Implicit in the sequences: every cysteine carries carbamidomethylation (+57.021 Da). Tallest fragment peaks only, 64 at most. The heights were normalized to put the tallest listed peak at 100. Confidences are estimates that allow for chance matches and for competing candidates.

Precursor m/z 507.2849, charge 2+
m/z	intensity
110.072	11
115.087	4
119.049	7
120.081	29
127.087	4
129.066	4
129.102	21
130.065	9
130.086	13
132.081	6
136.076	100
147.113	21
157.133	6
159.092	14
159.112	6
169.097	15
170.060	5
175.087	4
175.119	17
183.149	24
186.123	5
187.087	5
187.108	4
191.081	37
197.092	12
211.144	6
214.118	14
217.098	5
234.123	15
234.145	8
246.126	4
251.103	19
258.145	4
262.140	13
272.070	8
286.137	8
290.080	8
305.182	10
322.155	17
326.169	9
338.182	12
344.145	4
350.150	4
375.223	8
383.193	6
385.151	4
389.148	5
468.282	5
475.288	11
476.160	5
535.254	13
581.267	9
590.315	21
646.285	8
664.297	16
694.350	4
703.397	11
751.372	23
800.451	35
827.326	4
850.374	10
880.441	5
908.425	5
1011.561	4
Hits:
1. VNPIDGLASK - 0.99
PTMs: none | Formula: C44H76N12O15 | Precursor mass error: -0.1 ppm | Share of listed intensity explained: 27% | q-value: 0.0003 | Precursor neutral mass: 1012.555 Da
Peak labels: y_1 at 147.11, y_2 at 234.15, y_3 at 305.18, y_5 at 475.29, y_6 at 590.32, y_7 at 703.40, y_8 at 800.45, b_2 at 214.12, y_1-H2O at 129.10, y_1-NH3 at 130.09, b_2-NH3 at 197.09, a_2 at 186.12, internal-IDG at 286.14, internal-PID at 326.17, internal-PIDG at 383.19

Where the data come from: Species listed for the study: Spodoptera frugiperda and Trichoplusia ni. Conditions of this sample: strain: Sf21; material: cells; extract: tryptic peptides, high pH reversed-phase prefractionated; method: MaxQuant Andromeda peak list, HCD FTMS. Protease for the digest: trypsin. The software merged each recognised isotope cluster into one peak at charge 1.